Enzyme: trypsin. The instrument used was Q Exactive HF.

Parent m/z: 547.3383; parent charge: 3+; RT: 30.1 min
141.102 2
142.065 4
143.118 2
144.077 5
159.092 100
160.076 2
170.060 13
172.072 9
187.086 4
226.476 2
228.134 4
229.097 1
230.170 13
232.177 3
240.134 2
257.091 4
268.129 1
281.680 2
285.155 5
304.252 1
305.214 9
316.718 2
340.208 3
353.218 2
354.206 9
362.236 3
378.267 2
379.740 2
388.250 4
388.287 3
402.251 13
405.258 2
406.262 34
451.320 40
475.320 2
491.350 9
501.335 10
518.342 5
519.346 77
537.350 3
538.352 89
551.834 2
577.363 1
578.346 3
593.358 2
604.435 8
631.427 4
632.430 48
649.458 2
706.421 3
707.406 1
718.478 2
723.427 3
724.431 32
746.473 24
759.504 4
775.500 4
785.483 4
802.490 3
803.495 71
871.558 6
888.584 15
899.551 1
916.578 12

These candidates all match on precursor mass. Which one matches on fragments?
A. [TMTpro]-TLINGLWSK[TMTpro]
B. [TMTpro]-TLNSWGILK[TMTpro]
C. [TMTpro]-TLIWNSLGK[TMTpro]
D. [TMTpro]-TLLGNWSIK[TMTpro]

A fits best. Matched fragment ions of the b and y series: 9 for A, 3 for B, 4 for C and 5 for D.

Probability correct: 0.99
Fragment ions: 451.320 y1+, 538.352 y2+, 724.431 y3+, 406.262 b1+, 519.346 b2+, 632.430 b3+, 746.473 b4+, 803.495 b5+, 916.578 b6+, 706.421 y3-H2O+, 707.406 y3-NH3+, 354.206 y3-NH3++, 501.335 b2-H2O+, 785.483 b5-H2O+, 899.551 b6-NH3+, 378.267 a1+, 491.350 a2+, 604.435 a3+, 718.478 a4+, 775.500 a5+, 888.584 a6+, 144.077 internal NG-CO, 172.072 internal NG, 228.134 internal IN, 285.155 internal ING, 159.092 immonium W, 305.214 whole tag